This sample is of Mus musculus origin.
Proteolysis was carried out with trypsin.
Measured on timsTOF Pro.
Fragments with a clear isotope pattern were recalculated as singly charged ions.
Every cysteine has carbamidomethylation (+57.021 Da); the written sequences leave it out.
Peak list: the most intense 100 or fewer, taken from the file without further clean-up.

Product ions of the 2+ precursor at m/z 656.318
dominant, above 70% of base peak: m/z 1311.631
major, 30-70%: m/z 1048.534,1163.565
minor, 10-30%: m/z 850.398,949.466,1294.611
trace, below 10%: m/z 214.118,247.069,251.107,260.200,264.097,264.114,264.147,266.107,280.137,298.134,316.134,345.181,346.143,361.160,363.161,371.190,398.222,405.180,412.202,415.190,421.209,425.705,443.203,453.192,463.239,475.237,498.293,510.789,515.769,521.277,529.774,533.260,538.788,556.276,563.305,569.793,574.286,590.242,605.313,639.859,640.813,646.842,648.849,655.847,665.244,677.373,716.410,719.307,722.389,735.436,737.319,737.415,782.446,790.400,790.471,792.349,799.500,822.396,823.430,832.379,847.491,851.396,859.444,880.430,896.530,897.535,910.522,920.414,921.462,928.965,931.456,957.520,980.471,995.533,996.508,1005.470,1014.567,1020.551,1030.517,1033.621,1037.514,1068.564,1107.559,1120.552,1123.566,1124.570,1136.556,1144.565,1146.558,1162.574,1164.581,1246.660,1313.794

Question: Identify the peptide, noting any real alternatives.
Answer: EWHHFLVVNM
Conf.: 99%
Lower-ranked matches: nothing close

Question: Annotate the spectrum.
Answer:
- 247.069: y2-NH3
- 264.097: y2
- 316.134: b2
- 346.143: y3-NH3
- 425.705: b6 2+
- 453.192: b3
- 475.237: b7 2+
- 515.769: b8-H2O 2+
- 590.242: b4
- 719.307: b5-H2O
- 722.389: y6
- 737.319: b5
- 832.379: b6-H2O
- 850.398: b6
- 851.396: b6 isotope
- 859.444: y7
- 931.456: b7-H2O
- 949.466: b7
- 996.508: y8
- 1030.517: b8-H2O
- 1048.534: b8
- 1144.565: b9-H2O
- 1162.574: b9
- 1311.631: p

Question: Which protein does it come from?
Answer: Phosphatidylethanolamine-binding protein 1 (Pebp1, P70296), residues 83 to 92 (shared; other genes: 1).

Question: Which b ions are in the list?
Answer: b2, b3, b4, b5, b6, b7, b8 and b9.

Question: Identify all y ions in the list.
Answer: y2, y6, y7 and y8.

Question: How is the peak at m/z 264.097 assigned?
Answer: At m/z 264.097: y2, corresponding to the last 2 residues (NM), charge 1+.